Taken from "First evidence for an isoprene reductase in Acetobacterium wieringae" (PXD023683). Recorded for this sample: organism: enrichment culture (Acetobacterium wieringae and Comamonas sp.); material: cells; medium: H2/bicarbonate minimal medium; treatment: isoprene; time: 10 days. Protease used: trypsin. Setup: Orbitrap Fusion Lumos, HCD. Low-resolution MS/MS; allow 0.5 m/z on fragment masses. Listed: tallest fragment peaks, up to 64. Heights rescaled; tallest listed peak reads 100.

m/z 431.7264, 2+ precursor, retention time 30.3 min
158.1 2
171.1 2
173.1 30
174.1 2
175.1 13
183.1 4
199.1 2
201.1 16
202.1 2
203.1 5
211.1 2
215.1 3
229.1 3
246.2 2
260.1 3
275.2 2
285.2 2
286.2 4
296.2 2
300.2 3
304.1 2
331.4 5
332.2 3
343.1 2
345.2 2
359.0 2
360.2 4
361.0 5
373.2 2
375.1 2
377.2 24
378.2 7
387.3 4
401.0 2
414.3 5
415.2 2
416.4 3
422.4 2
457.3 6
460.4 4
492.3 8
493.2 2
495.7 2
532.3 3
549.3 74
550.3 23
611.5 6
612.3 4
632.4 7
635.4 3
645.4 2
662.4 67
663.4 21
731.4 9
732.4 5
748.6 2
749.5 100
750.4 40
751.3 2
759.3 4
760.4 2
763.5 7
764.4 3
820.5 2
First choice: ISIGDMAR [near certain, 99%]
Mods: none
Molecular formula: C35H63N11O12S
Mass error: +0.5 ppm
Share of listed intensity explained: 77%
Cleavages seen: 7 of 7
Order taken from the database: none
Annotation:
  173.1 a2
  175.1 y1
  183.1 b2-H2O
  201.1 b2
  246.2 y2
  286.2 a3
  360.2 y3-NH3
  377.2 y3
  378.2 y3 iso1
  492.3 y4
  493.2 y4 iso1
  532.3 y5-NH3
  549.3 y5
  550.3 y5 iso1
  662.4 y6
  663.4 y6 iso1
  731.4 y7-H2O
  749.5 y7
  750.4 y7 iso1